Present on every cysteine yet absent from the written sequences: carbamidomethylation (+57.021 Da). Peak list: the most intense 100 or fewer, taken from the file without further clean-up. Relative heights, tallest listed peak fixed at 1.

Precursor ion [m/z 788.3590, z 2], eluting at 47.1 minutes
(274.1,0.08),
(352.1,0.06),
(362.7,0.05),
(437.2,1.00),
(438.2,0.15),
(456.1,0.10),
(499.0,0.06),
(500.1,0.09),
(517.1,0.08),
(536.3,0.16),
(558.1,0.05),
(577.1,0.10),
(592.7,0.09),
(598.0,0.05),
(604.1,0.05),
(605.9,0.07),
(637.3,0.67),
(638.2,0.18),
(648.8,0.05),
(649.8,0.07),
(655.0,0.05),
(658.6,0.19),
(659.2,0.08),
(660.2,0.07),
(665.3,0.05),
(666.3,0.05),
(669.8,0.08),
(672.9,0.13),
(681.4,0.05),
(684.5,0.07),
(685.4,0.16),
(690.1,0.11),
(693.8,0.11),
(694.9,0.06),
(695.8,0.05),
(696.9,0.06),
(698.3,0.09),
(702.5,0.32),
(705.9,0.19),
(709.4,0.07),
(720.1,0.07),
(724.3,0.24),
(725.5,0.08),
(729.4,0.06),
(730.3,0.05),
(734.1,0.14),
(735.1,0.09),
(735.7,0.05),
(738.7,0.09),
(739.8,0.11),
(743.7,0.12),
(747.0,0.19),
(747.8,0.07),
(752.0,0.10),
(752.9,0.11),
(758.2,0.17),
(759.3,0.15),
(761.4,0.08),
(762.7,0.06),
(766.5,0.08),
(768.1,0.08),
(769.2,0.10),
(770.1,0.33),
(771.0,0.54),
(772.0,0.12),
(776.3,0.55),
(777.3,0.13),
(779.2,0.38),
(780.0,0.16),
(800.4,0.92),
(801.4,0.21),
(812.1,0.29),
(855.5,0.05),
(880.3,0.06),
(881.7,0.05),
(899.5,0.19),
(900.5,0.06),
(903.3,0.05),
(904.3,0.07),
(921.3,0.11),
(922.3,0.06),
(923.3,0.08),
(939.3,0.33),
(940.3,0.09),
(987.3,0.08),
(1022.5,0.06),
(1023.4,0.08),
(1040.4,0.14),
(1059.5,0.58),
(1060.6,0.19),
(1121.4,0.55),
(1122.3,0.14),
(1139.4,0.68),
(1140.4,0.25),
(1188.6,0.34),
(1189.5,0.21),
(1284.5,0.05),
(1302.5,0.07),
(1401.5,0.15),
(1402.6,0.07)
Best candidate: GDSQECVYTVYVR (0.99)
PTMs: only the fixed ones | Elemental formula: C67H102N18O24S | Calculated mass: 1574.7035 Da | Precursor error: -0.0 ppm | Share of listed intensity explained: 59% | Bonds covered: 10 of 12 | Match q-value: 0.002 | Termini: one end was not made by the enzyme | Order not fixed by the main ion series: G1-D2, S3-Q4
Fragment ions: 437.2: y3; 800.4: y6; 1139.4: b10; 637.3: y5; 1059.5: y8; 1121.4: b10-H2O; 776.3: b7; 779.2: parent-H2O^2; 1188.6: y9; 939.3: b8; 702.5: y11^2; 1140.4: b10 13C; 801.4: y6 13C; 1189.5: y9 13C; 1060.6: y8 13C; 899.5: y7; 638.2: y5 13C; 758.2: b7-H2O; 536.3: y4; 1401.5: b12; 438.2: y3 13C; 1122.3: b10-H2O 13C; 1040.4: b9; 777.3: b7 13C; 921.3: b8-H2O; 500.1: b5-NH3; 940.3: b8 13C; 517.1: b5; 274.1: y2; 1023.4: b9-NH3; 659.2: b6-H2O; 1302.5: b11; 1402.6: b12 13C; 1022.5: b9-H2O; 900.5: y7 13C; 1284.5: b11-H2O

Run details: Protease used: trypsin. Note that fragmentation was by CID. Low-resolution MS/MS; allow 0.5 m/z on fragment masses.